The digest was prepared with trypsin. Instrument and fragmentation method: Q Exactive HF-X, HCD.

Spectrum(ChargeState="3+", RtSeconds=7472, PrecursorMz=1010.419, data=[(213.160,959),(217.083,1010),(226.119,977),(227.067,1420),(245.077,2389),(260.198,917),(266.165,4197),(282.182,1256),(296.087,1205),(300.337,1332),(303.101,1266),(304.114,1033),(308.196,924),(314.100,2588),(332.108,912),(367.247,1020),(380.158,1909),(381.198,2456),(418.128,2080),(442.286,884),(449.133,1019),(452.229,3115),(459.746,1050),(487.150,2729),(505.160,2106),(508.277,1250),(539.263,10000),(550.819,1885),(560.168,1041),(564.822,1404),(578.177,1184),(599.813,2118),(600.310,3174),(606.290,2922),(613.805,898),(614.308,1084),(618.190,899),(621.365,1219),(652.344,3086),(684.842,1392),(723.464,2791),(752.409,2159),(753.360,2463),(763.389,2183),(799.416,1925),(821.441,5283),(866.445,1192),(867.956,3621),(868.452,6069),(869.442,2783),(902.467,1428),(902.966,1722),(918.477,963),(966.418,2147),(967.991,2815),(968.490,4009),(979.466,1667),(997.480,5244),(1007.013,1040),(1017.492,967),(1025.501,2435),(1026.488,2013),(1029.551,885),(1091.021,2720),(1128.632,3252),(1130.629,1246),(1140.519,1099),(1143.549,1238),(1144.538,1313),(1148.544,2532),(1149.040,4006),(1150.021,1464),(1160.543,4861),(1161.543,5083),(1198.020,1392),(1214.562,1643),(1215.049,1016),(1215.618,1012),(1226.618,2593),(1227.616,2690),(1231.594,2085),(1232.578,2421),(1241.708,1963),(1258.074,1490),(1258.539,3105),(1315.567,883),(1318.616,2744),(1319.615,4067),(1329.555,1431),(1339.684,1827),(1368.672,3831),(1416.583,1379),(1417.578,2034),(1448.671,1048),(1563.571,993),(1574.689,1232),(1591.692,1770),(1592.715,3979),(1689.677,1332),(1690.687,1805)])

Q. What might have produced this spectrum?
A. [Acetyl]-MEDSMDMDMS[Phospho]PLRPQNYLFGC[Carbamidomethyl]ELK 99%

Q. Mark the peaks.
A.
* 868.452 = y14(2+) iso1
* 968.490 = y16-H3PO4(2+) iso1
* 1149.040 = y19-H3PO4(2+) iso1
* 1368.672 = y11
* 867.956 = y14(2+)
* 606.290 = y5
* 967.991 = y16-H3PO4(2+)
* 487.150 = b4-H2O
* 1091.021 = y18-H3PO4(2+)
* 1148.544 = y19-H3PO4(2+)
* 753.360 = y6
* 1025.501 = y17-H3PO4(2+)
* 505.160 = b4
* 418.128 = b3
* 902.966 = y15-H3PO4(2+) iso1
* 902.467 = y15-H3PO4(2+)
* 684.842 = y11(2+)
* 303.101 = b2
* 1143.549 = y9
* 866.445 = y7
* 260.198 = y2
* 618.190 = b5-H2O

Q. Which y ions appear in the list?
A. y2, y5, y6, y7, y9, y11 and y14.

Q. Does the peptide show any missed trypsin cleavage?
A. None were missed.

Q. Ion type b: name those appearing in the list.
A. b2, b3 and b4.

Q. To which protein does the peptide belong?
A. Nucleophosmin (NPM1, P06748), residues 1 to 24.